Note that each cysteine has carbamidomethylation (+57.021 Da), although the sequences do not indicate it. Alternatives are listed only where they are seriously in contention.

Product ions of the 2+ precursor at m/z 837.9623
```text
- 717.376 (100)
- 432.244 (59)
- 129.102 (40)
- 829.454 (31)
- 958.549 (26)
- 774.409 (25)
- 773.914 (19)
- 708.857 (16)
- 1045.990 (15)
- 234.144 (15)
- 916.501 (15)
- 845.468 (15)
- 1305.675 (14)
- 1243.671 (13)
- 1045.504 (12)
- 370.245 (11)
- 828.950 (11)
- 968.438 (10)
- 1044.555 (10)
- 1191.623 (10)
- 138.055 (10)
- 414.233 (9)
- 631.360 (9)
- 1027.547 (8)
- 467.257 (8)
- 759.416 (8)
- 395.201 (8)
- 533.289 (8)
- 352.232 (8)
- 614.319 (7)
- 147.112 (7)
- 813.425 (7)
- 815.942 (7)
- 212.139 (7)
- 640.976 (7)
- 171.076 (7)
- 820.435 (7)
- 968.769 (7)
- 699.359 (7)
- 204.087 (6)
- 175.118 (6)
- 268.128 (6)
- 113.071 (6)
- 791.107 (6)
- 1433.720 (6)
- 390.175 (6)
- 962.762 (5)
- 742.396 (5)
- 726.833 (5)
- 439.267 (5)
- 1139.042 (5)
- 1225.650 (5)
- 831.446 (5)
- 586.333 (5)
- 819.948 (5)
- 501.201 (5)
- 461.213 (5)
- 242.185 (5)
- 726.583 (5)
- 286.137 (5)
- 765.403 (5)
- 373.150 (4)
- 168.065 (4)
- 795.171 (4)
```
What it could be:
- KLQNFQAKPSTPTSK, 99%
Elemental formula: C74H123N21O23; Monoisotopic mass: 1673.9101 Da; Share of listed intensity explained: 73%; Source protein: Surfactant protein C (Sftpc, Q6P8P8); Position in protein: 140-154; Residues whose order the peaks leave open: P9-S10, P12-T13
Fragment matches: {"y1-H2O": 129.102, "y1": 147.112, "y2": 234.144, "b2": 242.185, "PST-H2O internal": 268.128, "PST internal": 286.137, "b3-H2O": 352.232, "b3": 370.245, "QNF internal": 390.175, "y4-H2O": 414.233, "y4": 432.244, "NFQA internal": 461.213, "b4-NH3": 467.257, "y5": 533.289, "b5-NH3": 614.319, "b5": 631.360, "y7-H2O": 699.359, "y13-NH3 2+": 708.857, "y7": 717.376, "b6-NH3": 742.396, "b6": 759.416, "y14-NH3 2+": 765.403, "y14 2+": 773.914, "b7-NH3": 813.425, "prec-H2O 2+": 828.950, "prec-NH3 2+": 829.454, "y8": 845.468, "y9": 916.501, "b8": 958.549, "y10-NH3": 1027.547, "y10": 1044.555, "y11": 1191.623, "b11-H2O": 1225.650, "b11": 1243.671, "y12": 1305.675, "y13": 1433.720}

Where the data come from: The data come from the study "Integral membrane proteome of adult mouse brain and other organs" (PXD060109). The sample was sourced from Mus musculus. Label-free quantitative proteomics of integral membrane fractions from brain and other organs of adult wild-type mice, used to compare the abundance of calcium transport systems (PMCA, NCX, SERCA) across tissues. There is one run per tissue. Recorded for this sample: genotype: wild type; material: lung; extract: integral membrane fraction (carbonate-extracted); time: adult. Protein cleavage by trypsin.